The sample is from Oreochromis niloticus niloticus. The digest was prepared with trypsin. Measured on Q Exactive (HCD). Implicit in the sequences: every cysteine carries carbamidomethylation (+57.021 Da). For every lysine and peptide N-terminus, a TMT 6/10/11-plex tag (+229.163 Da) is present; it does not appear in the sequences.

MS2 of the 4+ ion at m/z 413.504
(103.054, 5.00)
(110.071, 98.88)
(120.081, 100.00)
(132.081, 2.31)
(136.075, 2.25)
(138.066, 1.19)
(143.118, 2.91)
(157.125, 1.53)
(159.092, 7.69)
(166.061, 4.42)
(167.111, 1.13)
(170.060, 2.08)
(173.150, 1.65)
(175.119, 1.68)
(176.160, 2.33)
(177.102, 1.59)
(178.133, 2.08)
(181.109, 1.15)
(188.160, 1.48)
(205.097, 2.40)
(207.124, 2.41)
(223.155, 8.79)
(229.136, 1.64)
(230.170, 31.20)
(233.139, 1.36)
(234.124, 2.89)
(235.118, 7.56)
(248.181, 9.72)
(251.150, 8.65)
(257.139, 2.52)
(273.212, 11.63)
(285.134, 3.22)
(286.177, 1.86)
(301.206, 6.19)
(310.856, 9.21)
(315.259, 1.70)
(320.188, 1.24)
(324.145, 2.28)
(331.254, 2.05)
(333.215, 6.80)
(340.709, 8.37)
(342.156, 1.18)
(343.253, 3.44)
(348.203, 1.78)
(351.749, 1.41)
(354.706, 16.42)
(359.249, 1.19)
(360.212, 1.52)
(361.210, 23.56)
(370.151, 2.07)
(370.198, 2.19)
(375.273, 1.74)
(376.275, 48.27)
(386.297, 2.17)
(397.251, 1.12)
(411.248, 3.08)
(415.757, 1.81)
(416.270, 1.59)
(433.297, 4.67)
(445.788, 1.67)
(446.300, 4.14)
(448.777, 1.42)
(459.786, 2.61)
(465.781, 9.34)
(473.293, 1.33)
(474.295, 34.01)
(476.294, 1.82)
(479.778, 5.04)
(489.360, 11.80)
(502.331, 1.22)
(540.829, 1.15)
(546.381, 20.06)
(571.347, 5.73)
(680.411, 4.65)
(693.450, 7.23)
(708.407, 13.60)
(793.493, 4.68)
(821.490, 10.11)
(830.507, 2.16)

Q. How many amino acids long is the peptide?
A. Length: 10 residues.

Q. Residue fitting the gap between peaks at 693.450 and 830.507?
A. gap=137.057; residue=histidine (H); residue mass=137.059

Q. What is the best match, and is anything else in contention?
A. MLPHLHFGLK [99%]

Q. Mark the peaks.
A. y1 376.275; y2 489.360; y3 546.381; y4 693.450; y5 830.507; y5²⁺ 415.757; y7²⁺ 540.829; b1 361.210; b2 474.295; b3 571.347; b4 708.407; b4²⁺ 354.706; b5 821.490; b5²⁺ 411.248; b6²⁺ 479.778; b6³⁺ 320.188; y1-NH3 359.249; a1 333.215; a2 446.300; a4 680.411; a5 793.493; FG-CO internal 177.102; FG internal 205.097; PH-CO internal 207.124; HL-CO internal 223.155; PH internal 235.118; HL internal 251.150; HF-CO internal 257.139; HF internal 285.134; HFG internal 342.156; LPH internal 348.203; immonium H 110.071; immonium F 120.081; cleaved tag 230.170

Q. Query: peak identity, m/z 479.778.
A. The peak at m/z 479.778 belongs to b6²⁺, i.e. the first 6 residues (MLPHLH), charge 2+.

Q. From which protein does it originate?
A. Lysine--tRNA ligase (KARS1, A0A669BFG6), residues 231 to 240.